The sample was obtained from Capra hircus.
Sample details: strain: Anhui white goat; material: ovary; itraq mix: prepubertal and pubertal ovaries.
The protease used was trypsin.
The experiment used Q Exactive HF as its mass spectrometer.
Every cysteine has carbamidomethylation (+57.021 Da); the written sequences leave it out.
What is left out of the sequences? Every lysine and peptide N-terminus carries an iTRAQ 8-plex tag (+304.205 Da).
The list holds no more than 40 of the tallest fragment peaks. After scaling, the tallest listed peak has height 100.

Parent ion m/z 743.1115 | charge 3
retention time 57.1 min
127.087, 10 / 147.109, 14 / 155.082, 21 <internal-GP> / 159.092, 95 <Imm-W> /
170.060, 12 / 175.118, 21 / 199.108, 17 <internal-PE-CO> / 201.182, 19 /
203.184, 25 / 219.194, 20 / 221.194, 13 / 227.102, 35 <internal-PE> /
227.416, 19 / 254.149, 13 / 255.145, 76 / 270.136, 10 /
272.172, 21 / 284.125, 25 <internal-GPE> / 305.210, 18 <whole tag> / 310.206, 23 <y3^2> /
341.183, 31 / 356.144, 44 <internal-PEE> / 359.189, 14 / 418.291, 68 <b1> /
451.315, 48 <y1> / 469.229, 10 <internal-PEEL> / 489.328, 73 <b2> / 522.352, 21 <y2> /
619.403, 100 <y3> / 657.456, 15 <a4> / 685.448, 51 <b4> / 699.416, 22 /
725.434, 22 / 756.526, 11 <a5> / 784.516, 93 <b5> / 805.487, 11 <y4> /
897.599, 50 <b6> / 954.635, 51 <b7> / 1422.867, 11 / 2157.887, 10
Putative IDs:
#1 LAPVVLGPEELWPAK, probability 99%
Modified residues: only the fixed ones
Chemical formula: C92[13C]14H171N23[15N]2O26
Calculated monoisotopic mass: 2226.3237 Da
Bonds covered: 10 of 14
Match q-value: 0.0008
Protein: Caspase-9 (CASP9, A0A452E8W3)
Location: 138-152
Taxon: Capra hircus
Order not fixed by the main ion series: P3-V4, P8-L11